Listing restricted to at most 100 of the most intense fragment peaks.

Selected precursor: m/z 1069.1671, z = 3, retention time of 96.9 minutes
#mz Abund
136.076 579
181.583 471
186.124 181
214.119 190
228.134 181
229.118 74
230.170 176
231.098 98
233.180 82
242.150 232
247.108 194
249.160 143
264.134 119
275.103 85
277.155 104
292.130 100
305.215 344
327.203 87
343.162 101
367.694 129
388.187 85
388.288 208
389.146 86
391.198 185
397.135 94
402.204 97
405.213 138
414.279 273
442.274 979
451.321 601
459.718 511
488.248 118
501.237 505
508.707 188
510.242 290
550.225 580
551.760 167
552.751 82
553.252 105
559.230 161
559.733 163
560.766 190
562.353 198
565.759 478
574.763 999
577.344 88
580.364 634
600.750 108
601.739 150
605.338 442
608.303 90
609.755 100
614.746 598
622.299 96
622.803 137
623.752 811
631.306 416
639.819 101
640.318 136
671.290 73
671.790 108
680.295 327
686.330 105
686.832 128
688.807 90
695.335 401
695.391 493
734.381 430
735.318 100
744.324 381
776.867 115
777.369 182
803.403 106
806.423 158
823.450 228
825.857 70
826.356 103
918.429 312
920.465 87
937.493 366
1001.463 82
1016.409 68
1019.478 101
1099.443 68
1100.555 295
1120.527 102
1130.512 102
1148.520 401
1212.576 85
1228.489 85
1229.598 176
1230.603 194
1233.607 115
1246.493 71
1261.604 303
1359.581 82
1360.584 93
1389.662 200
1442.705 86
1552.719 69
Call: [TMTpro]-HYES[Phospho]DTELQYLNVEYNQDEK[TMTpro]
Match probability: 0.99
PTMs: a TMTpro tag on the N-terminus, phosphorylation on S4 and a TMTpro tag on K20 | Share of listed intensity explained: 79% | Precursor neutral mass: 3204.479 Da | Residues the ladder does not order: S4-D5, N12-V13
What each peak is: 451.321 (y1); 580.364 (y2); 695.391 (y3); 823.450 (y4); 937.493 (y5); 1100.555 (y6); 1229.598 (y7); 1442.705 (y9); 442.274 (b1); 605.338 (b2); 734.381 (b3); 367.694 (b3^2); 1016.409 (b5); 508.707 (b5^2); 559.230 (b6^2); 1246.493 (b7); 623.752 (b7^2); 1359.581 (b8); 680.295 (b8^2); 744.324 (b9^2); 825.857 (b10^2); 562.353 (y2-H2O); 806.423 (y4-NH3); 920.465 (y5-NH3); 1212.576 (y7-NH3); 803.403 (b4-H3PO4); 402.204 (b4-H3PO4^2); 918.429 (b5-H3PO4); 459.718 (b5-H3PO4^2); 1019.478 (b6-H3PO4); 1099.443 (b6-H2O); 510.242 (b6-H3PO4^2); 550.225 (b6-H2O^2); 1148.520 (b7-H3PO4); 1228.489 (b7-H2O); 574.763 (b7-H3PO4^2); 614.746 (b7-H2O^2); 1261.604 (b8-H3PO4); 631.306 (b8-H3PO4^2); 671.290 (b8-H2O^2); 1389.662 (b9-H3PO4); 695.335 (b9-H3PO4^2); 735.318 (b9-H2O^2); 1552.719 (b10-H3PO4); 776.867 (b10-H3PO4^2); 414.279 (a1); 577.344 (a2); 186.124 (int NV-CO); 214.119 (int NV); 228.134 (int LN); 229.118 (int VE); 231.098 (int TE); 242.150 (int LQ); 249.160 (int YL-CO); 264.134 (int QY-CO); 277.155 (int YL); 292.130 (int QY); 327.203 (int LNV); 343.162 (int NVE); 391.198 (int YLN); 405.213 (int LQY); 136.076 (Imm-Y); 305.215 (intact tag); 559.733 (b6^2 iso1); 671.790 (b8-H2O^2 iso1); 777.369 (b10-H3PO4^2 iso1); 826.356 (b10^2 iso1); 1230.603 (y7 iso1); 1360.584 (b8 iso1)

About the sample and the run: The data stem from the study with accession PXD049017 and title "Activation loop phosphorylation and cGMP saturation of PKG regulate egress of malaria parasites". organism=Plasmodium falciparum 3D7. Sample conditions: strain: 3D7; material: schizonts; treatment: compound 2 for 2 h then washout for 15 min; extract: phosphopeptides (SMOAC TiO2 and Fe-NTA), high pH reversed-phase fraction; tmt mix: PKG-GFP control, pkg T695A and pkg T695E lines (rapamycin treated), 3 biological x 2 technical replicates; fraction: 4. Digestion protease: trypsin. Acquired on Orbitrap Eclipse with HCD.